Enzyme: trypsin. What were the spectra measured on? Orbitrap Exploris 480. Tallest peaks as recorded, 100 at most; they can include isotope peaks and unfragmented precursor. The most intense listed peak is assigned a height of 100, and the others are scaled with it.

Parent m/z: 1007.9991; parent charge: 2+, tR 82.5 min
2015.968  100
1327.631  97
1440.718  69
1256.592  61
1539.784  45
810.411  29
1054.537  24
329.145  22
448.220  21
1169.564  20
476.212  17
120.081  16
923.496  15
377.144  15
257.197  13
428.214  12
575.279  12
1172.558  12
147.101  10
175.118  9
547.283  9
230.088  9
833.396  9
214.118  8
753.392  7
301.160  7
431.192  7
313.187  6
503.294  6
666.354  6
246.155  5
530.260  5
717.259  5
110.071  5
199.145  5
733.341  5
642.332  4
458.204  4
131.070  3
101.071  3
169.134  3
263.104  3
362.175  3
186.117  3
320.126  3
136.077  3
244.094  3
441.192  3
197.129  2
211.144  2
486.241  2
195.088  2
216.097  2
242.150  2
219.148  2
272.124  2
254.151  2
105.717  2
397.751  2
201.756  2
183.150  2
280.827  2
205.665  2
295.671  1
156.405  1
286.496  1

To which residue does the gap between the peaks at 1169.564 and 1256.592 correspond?
Between the peaks lies a gap of 87.028, matching serine (S), for which the residue mass is 87.032.

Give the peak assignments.
120.081	immonium F
136.077	immonium Y
175.118	y1
199.145	internal-VV
214.118	internal-GGV
246.155	y2
263.104	b2
313.187	internal-GGVV
320.126	b3
329.145	internal-DGGV
377.144	b4
448.220	a5
458.204	b5-H2O
476.212	b5
503.294	y5
575.279	b6
666.354	y6
753.392	y7
810.411	y8
923.496	y9
1054.537	y10
1169.564	y11
1256.592	y12
1327.631	y13
1440.718	y14
1539.784	y15

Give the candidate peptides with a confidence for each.
* FDGGVVIASDMLGSYGSLAR (confident)